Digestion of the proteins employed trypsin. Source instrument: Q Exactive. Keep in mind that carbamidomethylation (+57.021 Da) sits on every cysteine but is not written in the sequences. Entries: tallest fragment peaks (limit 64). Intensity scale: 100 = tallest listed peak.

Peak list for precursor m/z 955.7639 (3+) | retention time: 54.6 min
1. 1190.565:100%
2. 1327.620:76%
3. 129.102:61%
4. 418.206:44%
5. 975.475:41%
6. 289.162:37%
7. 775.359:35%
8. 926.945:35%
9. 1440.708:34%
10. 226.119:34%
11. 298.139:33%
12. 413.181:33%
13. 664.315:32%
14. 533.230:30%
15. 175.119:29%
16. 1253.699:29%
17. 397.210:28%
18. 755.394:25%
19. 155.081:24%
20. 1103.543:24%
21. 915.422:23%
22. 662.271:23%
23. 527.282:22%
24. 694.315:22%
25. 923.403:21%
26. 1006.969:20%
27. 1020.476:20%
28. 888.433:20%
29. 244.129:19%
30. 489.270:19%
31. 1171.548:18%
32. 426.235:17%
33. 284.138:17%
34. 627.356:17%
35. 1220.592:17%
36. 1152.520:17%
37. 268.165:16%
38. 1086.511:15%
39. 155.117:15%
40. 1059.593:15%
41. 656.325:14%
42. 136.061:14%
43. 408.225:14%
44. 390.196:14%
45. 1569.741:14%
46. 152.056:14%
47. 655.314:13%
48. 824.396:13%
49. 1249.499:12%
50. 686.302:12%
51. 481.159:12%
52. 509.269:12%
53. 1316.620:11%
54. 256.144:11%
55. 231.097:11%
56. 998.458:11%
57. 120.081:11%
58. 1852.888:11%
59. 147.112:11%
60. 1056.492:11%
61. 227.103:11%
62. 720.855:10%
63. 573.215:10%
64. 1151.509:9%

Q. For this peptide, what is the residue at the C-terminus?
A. R, that is, arginine.

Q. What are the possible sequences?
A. S[Phospho]IDKTEVCPWEIHSQSLLEDENR, 99%

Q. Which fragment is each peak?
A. y1 = 175.119 | y2 = 289.162 | y3 = 418.206 | y4 = 533.230 | y5 = 662.271 | y6 = 775.359 | y7 = 888.433 | y8 = 975.475 | y9 = 1103.543 | y10 = 1190.565 | y11 = 1327.620 | y11^2+ = 664.315 | y12 = 1440.708 | y12^2+ = 720.855 | y13 = 1569.741 | y15 = 1852.888 | y15^2+ = 926.945 | y16^2+ = 1006.969 | y17^2+ = 1056.492 | y19^2+ = 1171.548 | y9-17 = 1086.511 | y11-18^2+ = 655.314 | y16-17^2+ = 998.458 | b3-98 = 298.139 | b4-98 = 426.235 | b5-98 = 527.282 | b6-98 = 656.325 | b7-98 = 755.394 | b8-98 = 915.422 | internal TE = 231.097 | internal DK = 244.129 | internal PW-28 = 256.144 | internal PW = 284.138 | internal PWE = 413.181 | internal CPWE = 573.215

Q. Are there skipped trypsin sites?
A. The peptide has 1, after K4.

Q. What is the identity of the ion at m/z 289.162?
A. The identity of the m/z 289.162 peak is y2: the last 2 residues (NR), charge 1+.

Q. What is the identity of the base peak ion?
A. m/z 1190.565 corresponds to y10, i.e. the last 10 residues (SQSLLEDENR), charge 1+.